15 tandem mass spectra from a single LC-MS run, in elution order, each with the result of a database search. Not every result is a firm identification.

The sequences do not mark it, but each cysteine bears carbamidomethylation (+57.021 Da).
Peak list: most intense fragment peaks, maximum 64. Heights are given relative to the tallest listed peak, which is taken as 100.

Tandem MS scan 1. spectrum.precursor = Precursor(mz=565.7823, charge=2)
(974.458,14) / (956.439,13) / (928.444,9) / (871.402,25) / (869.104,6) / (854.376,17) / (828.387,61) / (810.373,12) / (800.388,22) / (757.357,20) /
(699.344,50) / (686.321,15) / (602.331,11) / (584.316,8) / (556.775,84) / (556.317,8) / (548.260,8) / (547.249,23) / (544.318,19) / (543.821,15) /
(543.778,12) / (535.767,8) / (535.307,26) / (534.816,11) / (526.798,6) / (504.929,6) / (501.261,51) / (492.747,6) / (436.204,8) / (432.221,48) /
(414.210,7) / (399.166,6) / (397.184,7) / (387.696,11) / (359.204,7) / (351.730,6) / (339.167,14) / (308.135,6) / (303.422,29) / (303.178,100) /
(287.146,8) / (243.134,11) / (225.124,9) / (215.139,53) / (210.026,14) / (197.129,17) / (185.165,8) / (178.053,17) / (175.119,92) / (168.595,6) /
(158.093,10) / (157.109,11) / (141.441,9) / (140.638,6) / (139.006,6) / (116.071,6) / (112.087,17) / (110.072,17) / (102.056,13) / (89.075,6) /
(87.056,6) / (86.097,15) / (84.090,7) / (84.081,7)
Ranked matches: {"ELNARDEQR": "95%"}
Calculated monoisotopic mass: 1129.5476 Da
Intensity explained: 69%
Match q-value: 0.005
Protein: Deoxyhypusine synthase family protein (NITINOP_0356, A0A0S4KSK9)
Labelled peaks:
86.097  imm(L/I)
87.056  imm(N)
102.056  a1
112.087  imm(R-NH3)
157.109  y1-H2O
158.093  y1-NH3
175.119  y1
215.139  a2
225.124  b2-H2O
243.134  b2
303.178  y2
339.167  b3-H2O
387.696  y6++
414.210  y3-H2O
432.221  y3
436.204  y7-NH3++
492.747  y8-NH3++
501.261  y8++
547.249  y4
556.775  precursor-H2O++
584.316  b5
686.321  y5-NH3
699.344  b6
757.357  y6-NH3
800.388  a7
810.373  b7-H2O
828.387  b7
871.402  y7-NH3
928.444  a8
956.439  b8

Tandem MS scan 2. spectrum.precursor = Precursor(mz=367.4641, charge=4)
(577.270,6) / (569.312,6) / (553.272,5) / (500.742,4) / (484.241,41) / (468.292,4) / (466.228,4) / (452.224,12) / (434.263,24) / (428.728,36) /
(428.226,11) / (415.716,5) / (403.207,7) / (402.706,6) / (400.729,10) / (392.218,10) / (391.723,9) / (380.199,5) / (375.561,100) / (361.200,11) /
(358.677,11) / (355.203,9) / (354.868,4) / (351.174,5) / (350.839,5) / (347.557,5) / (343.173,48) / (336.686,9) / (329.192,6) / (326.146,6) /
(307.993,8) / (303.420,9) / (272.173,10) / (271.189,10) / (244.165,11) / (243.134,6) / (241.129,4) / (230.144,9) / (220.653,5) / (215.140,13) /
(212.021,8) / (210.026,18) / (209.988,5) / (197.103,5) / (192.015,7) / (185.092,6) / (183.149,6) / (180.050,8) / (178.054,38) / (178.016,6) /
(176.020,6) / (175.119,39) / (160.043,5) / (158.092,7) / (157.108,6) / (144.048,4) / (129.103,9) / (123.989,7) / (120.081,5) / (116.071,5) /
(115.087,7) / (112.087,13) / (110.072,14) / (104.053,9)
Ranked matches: {"RADTRPIAGTRPR": "55%"}
Labelled peaks:
112.087  imm(R-NH3)
157.108  y1-H2O
158.092  y1-NH3
175.119  y1
272.173  y2
326.146  b3-NH3
329.192  y6++
343.173  b3
375.561  y10+++
434.263  y8++
468.292  int TRPI
569.312  y5-NH3

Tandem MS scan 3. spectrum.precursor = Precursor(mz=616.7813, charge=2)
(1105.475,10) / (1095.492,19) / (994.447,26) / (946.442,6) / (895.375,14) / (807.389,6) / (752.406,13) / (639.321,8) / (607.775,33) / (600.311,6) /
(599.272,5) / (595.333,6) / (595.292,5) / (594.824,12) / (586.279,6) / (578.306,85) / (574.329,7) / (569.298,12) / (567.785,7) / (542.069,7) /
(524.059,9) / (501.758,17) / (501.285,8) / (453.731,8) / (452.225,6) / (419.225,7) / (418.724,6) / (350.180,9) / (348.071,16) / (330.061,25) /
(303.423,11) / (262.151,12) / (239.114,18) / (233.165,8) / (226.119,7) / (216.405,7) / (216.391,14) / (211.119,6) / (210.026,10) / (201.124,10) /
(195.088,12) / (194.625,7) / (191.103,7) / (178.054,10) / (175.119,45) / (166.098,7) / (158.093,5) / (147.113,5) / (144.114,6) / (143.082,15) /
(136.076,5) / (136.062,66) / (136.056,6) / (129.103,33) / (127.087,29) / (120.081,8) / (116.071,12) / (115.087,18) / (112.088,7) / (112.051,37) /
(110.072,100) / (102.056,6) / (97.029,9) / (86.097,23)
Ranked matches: {"HTVMNQMESR": "80%"}
Labelled peaks:
102.056  imm(E)
110.072  imm(H)
112.088  imm(R-NH3)
158.093  y1-NH3
175.119  y1
211.119  a2
239.114  b2
262.151  y2
607.775  precursor-H2O++
895.375  y7
994.447  y8
1095.492  y9

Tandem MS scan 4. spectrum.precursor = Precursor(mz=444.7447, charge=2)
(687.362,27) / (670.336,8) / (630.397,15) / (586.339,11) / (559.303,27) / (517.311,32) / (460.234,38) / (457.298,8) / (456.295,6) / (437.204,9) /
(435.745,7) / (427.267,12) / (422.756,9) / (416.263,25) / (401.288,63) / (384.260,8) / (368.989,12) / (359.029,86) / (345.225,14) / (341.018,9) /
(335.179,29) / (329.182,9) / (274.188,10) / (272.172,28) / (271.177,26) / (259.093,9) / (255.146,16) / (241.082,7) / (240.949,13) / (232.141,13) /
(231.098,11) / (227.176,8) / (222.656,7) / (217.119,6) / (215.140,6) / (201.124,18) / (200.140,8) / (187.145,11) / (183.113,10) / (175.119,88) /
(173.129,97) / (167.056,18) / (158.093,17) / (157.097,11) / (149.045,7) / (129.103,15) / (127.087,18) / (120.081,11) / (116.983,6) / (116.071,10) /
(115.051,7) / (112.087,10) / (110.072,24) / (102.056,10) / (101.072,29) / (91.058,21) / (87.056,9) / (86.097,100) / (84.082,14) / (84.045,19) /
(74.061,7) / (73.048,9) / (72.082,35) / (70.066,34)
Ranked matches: {"EELTALGR": "95%"}
Calculated monoisotopic mass: 887.4712 Da
Intensity explained: 29%
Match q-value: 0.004
Protein: Dihydroorotate dehydrogenase (pyrD, A0A0S4KTQ5)
Labelled peaks:
74.061  imm(T)
84.045  imm(E-H2O)
86.097  imm(L/I)
102.056  a1
112.087  imm(R-NH3)
158.093  y1-NH3
175.119  y1
231.098  a2
232.141  y2
241.082  b2-H2O
259.093  b2
345.225  y3
416.263  y4
517.311  y5
630.397  y6

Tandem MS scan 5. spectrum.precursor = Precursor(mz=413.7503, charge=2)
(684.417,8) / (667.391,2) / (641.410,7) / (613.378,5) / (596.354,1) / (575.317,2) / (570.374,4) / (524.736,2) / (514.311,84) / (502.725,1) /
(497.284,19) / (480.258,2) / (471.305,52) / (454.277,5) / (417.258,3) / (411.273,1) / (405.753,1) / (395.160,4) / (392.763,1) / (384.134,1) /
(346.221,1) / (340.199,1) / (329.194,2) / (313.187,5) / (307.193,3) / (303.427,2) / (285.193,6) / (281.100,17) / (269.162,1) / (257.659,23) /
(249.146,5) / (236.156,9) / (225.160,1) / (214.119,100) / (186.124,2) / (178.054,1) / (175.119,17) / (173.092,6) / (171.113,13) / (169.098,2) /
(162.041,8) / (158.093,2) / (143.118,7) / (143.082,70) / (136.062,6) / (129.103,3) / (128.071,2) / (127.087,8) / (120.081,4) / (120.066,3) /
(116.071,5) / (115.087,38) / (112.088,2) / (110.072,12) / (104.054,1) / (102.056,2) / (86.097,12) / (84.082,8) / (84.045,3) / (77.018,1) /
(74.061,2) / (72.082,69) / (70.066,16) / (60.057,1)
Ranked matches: {"AAAVGPGKR": "55%"}
Labelled peaks:
70.066  imm(P)
72.082  imm(V)
84.082  imm(K-NH3)
112.088  imm(R-NH3)
115.087  a2
143.082  b2
143.118  int AV-CO
158.093  y1-NH3
171.113  int AV
175.119  y1
186.124  a3
214.119  b3
249.146  y5-NH3++
257.659  y5++
285.193  a4
307.193  y6++
313.187  b4
340.199  int GPGK
497.284  y5-NH3
514.311  y5
596.354  y6-NH3
613.378  y6
667.391  y7-NH3
684.417  y7

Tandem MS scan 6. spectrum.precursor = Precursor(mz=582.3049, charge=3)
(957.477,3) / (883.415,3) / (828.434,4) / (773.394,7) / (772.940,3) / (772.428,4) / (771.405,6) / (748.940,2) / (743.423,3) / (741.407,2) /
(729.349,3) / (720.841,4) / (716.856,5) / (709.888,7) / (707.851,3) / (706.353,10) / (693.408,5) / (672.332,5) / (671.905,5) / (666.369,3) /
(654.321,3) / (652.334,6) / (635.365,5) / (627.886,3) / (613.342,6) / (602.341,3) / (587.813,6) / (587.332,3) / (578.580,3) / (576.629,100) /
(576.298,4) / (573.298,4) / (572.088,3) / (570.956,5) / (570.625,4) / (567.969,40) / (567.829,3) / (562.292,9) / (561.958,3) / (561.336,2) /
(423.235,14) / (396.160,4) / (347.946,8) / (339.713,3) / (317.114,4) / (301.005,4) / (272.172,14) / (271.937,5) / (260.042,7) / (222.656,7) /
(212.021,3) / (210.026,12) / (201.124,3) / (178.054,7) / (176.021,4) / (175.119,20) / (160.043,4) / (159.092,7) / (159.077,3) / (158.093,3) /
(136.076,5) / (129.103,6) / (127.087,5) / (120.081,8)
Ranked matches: unknown

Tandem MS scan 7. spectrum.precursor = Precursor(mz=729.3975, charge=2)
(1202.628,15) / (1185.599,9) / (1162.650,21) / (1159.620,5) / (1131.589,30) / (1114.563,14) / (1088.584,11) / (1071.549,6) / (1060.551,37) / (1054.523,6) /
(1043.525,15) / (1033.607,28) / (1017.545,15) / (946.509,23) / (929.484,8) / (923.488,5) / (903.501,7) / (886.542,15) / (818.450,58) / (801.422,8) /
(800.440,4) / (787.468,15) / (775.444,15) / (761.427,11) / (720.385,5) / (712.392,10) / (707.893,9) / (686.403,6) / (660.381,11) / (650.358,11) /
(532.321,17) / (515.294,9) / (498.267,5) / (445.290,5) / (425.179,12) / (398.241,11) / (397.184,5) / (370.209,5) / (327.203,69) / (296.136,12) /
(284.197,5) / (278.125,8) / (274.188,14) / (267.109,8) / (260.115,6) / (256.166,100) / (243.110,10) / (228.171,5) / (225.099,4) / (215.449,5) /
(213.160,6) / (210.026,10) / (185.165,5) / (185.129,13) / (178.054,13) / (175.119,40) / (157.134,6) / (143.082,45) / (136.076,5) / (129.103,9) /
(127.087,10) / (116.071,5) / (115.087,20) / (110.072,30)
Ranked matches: {"ASHEFVETVALVR": "90%"}
Calculated monoisotopic mass: 1456.7674 Da
Intensity explained: 23%
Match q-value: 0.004
Protein: Virulence plasmid A protein (NITINOP_2119, A0A0S4KRL0)
Labelled peaks:
110.072  imm(H)
175.119  y1
274.188  y2
278.125  b3-H2O
284.197  int VAL
296.136  b3
397.184  a4
425.179  b4
650.358  y11++
720.385  precursor-H2O++
787.468  y7
886.542  y8
1033.607  y9
1162.650  y10

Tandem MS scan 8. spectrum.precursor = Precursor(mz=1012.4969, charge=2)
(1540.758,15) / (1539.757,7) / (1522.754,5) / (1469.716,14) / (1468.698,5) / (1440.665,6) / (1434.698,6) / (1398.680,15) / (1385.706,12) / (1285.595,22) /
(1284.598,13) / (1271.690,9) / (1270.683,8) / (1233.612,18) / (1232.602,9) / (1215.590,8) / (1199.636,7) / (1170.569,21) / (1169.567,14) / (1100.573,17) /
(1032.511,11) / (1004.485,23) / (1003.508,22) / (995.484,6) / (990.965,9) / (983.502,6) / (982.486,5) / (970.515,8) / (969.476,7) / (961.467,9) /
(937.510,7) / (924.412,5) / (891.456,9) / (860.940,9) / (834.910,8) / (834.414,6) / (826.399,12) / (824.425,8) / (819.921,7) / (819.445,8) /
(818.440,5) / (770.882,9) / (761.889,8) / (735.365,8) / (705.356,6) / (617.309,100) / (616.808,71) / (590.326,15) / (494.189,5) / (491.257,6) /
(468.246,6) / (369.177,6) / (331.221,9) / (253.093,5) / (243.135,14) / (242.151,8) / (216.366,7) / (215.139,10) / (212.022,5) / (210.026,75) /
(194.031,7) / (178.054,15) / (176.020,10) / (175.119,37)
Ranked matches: {"STDPTHDAVYLSNYATLR": "90%"}
Calculated monoisotopic mass: 2022.9647 Da
Intensity explained: 15%
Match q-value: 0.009
Protein: Multidrug efflux system protein (acrB, A0A0S4KMK0)
Labelled peaks:
175.119  y1
761.889  y13++
824.425  y7
860.940  y15++
924.412  b9
937.510  y8
1100.573  y9
1199.636  y10
1270.683  y11
1271.690  y11 M+1
1385.706  y12
1522.754  y13

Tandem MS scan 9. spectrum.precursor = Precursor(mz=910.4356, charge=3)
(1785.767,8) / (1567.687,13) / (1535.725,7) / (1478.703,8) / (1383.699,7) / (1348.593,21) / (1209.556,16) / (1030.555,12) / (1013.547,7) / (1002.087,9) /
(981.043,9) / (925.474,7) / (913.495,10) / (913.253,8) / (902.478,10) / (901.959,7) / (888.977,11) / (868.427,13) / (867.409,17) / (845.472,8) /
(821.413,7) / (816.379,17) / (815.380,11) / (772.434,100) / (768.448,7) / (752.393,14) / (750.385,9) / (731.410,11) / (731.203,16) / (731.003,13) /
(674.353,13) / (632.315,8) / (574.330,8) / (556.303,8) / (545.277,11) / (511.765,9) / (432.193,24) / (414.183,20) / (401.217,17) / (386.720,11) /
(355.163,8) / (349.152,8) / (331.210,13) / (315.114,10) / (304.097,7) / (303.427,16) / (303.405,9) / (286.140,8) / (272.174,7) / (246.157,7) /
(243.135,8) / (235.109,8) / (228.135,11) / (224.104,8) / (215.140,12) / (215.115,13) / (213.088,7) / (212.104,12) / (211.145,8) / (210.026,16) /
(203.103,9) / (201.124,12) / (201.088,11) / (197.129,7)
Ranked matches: unknown

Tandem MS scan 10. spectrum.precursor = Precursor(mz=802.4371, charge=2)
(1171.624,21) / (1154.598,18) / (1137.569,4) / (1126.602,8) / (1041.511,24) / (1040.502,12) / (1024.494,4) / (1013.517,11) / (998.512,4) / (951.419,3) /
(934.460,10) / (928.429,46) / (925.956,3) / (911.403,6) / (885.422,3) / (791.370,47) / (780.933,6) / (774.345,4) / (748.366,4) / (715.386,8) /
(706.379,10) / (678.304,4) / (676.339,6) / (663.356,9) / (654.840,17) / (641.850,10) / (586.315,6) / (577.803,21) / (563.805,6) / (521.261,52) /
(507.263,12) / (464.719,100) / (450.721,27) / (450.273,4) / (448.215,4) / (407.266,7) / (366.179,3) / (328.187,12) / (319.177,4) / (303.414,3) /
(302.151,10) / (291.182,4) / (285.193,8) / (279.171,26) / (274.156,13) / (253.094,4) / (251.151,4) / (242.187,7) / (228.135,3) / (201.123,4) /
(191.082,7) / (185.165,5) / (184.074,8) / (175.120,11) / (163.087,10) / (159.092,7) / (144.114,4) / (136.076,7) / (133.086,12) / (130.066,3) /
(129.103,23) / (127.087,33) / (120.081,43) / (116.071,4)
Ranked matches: no confident match

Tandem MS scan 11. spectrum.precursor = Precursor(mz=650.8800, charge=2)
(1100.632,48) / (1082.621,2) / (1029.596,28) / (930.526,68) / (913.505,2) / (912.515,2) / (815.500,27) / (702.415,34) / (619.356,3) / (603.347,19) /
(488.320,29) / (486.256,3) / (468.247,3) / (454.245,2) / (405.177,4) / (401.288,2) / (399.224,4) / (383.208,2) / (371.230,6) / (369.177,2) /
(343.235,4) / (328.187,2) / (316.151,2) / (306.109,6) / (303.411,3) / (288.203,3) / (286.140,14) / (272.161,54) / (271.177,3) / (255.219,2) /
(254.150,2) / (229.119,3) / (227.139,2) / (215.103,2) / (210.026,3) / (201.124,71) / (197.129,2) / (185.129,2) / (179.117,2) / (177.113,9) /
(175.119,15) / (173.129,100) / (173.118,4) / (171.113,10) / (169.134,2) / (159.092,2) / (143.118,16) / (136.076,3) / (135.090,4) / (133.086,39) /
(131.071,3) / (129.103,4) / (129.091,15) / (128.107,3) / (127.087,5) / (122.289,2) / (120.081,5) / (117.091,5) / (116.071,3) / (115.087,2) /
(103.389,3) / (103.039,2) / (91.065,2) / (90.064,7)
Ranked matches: not identified

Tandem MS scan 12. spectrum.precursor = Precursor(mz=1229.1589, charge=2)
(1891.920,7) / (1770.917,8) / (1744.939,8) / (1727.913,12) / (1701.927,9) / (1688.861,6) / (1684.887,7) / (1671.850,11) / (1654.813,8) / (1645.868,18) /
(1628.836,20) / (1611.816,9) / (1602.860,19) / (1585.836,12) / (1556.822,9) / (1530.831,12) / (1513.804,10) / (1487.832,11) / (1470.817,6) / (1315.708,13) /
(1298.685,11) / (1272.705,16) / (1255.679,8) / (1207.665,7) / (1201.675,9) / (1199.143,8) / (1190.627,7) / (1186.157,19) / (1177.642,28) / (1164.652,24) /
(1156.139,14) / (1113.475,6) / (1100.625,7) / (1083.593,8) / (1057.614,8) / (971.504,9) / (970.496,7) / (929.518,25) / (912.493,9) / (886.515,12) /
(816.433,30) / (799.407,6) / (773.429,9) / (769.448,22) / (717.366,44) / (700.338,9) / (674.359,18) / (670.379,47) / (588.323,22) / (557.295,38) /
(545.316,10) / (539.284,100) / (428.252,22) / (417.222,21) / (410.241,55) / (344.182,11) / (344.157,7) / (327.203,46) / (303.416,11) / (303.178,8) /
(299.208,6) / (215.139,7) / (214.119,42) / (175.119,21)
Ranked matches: no confident match

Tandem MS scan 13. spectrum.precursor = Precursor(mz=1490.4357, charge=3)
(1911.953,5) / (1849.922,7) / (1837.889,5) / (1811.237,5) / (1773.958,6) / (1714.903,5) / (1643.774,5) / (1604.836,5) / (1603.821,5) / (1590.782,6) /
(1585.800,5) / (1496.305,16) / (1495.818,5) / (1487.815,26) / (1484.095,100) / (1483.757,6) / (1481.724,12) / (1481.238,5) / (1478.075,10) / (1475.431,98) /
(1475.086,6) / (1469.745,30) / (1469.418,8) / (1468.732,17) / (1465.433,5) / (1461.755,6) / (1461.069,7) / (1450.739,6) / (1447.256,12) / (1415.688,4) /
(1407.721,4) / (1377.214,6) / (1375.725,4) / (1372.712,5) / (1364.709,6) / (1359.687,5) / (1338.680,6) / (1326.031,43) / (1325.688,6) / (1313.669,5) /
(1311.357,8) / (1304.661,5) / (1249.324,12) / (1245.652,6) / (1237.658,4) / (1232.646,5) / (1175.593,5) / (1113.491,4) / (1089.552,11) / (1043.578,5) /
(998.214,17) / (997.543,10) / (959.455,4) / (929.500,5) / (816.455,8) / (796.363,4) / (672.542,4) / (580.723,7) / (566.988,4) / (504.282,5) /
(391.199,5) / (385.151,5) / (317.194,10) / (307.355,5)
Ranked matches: unassigned

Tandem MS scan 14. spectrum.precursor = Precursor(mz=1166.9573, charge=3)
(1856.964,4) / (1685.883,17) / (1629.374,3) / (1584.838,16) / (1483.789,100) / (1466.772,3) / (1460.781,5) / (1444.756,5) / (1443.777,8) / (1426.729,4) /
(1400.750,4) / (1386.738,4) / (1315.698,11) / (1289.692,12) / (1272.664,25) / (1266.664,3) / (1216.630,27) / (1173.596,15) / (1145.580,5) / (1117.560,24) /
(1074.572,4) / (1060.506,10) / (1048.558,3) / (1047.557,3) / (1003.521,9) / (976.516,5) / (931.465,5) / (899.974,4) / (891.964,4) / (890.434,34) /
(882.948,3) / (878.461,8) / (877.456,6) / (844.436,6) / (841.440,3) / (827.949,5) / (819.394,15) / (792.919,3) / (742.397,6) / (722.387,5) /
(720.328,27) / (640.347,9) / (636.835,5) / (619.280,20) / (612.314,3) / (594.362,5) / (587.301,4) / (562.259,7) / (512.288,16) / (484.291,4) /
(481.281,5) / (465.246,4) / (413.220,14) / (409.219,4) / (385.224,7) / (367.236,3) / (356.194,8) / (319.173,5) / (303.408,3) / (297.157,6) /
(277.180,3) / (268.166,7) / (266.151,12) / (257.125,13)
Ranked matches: unknown

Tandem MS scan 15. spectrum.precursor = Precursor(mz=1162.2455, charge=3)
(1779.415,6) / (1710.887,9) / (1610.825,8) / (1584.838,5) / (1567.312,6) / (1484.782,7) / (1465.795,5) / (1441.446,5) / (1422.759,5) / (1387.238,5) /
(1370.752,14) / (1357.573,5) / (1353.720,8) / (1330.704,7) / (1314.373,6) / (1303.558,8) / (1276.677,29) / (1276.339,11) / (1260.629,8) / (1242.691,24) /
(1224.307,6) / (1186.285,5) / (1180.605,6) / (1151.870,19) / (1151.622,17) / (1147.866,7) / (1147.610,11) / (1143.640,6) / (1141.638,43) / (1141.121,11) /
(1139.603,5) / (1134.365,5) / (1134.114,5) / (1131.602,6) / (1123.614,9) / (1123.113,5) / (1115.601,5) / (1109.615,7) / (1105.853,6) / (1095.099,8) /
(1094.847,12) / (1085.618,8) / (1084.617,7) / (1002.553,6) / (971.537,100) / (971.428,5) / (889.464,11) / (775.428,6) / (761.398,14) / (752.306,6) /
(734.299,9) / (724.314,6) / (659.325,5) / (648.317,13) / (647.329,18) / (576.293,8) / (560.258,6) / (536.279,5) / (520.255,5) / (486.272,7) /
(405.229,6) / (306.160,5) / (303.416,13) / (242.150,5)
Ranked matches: {"SYTDDGLLDYDVVTTLEDVQTGLPLLQDVMR": "90%"}
Calculated monoisotopic mass: 3483.6967 Da
Intensity explained: 46%
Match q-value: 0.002
Protein: Nicotinate phosphoribosyltransferase (pncB, A0A0S4KSZ6)
Labelled peaks:
242.150  int LQ
306.160  y2
405.229  y3
486.272  y8++
520.255  y4
648.317  y5
724.314  a7
734.299  b7-H2O
752.306  b7
761.398  y6
971.537  y8
1084.617  y9
1085.618  y9 M+1
1123.614  y10-H2O
1141.638  y10
1242.691  y11
1353.720  y12-NH3
1357.573  b12
1370.752  y12
1567.312  y28++
1584.838  y14

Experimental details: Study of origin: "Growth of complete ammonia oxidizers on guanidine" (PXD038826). Source organism: Candidatus Nitrospira inopinata. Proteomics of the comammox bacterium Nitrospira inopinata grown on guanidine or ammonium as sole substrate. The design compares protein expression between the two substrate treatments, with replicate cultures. Proteolysis: trypsin. Acquired on Q Exactive HF with HCD.